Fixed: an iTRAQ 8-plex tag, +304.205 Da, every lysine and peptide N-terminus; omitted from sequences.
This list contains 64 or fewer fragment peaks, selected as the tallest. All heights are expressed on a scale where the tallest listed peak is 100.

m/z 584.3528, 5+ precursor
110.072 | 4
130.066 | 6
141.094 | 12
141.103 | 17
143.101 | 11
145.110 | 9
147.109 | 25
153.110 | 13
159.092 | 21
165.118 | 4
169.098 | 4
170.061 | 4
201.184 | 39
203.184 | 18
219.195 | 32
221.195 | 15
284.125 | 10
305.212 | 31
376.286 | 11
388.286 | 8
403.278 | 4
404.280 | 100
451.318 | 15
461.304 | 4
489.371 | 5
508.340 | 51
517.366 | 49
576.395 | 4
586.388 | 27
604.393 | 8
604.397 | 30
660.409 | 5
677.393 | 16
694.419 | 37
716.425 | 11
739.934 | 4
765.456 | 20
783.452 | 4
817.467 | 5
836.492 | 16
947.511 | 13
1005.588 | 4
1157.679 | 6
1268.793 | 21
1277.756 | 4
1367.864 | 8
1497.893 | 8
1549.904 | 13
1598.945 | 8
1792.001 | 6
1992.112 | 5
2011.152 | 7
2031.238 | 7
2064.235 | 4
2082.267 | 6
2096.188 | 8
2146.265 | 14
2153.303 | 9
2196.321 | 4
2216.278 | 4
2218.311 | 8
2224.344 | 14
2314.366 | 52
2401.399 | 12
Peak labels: none
Plausible peptides: no confident match

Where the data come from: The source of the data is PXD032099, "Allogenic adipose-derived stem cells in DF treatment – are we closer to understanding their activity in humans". Derived from Homo sapiens. Recorded for this sample: material: wound scraping; clinical group: neuropathic diabetic foot ulcer. The peptides result from digestion with trypsin. Note that the instrument was Q Exactive. Fragment peaks have been charge-reduced to 1+ wherever their charge could be determined.